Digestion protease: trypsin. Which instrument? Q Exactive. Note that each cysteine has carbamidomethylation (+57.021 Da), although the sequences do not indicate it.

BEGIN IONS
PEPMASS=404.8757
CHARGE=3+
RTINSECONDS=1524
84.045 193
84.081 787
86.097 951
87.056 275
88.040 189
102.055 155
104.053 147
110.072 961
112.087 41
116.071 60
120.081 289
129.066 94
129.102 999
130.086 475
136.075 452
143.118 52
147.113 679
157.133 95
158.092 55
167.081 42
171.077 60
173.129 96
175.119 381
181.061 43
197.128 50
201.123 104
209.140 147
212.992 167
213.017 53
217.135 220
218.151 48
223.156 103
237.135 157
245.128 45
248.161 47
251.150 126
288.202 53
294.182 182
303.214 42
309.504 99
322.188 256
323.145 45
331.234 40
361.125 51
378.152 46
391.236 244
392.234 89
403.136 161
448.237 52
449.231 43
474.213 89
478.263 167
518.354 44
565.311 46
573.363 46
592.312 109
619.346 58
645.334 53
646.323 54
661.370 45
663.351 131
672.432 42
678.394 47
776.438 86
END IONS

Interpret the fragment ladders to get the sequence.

From precursor m/z 404.8757 and charge 3+, the neutral mass comes to 1211.605 Da.

In the y series, reading runs from the C-terminus and begins at water plus a proton (19.018):
y1 147.113: +128.095 = K
y2 294.182: +147.069 = F
y3 391.236: +97.054 = P
y4 478.263: +87.027 = S
y5 592.312: +114.049 = N
y6 663.351: +71.039 = A
y7 776.438: +113.087 = L/I
From the last y ion to the whole peptide (MH+): 436.17 = residues left unassigned

Combined: [436.17 Da]LANSPFK. These steps give only the mass of each gap. L stands for leucine or isoleucine, which have the same mass.

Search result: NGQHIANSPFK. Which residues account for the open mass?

436.17 Da is NGQH, whose residues add up to 436.182.
Peptide mass: 1211.605 Da (calculated).

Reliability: high, 99%
Explained peaks: 84.045 imm Q-NH3 | 84.081 imm K-NH3 | 86.097 imm L/I | 87.056 a1 | 110.072 imm H | 120.081 imm F | 129.102 y1-H2O | 130.086 y1-NH3 | 147.113 y1 | 217.135 PF-CO internal | 223.156 HI-CO internal | 245.128 PF internal | 251.150 HI internal | 294.182 y2 | 322.188 HIA internal | 391.236 y3 | 448.237 y8-H2O++ | 478.263 y4 | 592.312 y5 | 645.334 y6-H2O | 646.323 y6-NH3 | 663.351 y6 | 776.438 y7